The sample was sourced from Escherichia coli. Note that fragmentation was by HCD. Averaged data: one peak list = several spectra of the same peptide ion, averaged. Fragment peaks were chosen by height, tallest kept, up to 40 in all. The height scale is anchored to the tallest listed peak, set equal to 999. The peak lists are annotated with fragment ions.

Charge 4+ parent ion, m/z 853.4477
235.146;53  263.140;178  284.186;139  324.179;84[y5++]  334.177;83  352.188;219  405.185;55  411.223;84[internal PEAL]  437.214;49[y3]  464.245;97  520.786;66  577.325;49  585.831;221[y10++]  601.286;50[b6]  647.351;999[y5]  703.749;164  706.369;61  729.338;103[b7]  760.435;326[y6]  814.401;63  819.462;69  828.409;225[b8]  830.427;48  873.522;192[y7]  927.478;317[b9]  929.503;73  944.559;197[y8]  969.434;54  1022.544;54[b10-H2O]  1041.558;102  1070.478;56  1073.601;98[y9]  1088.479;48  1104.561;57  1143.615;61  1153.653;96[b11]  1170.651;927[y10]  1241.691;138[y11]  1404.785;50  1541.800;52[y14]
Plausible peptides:
- IASDDVQVVLITGGTGLTEGDQAPEALLPLFDR, 0.90
PTMs: none
Species: Escherichia coli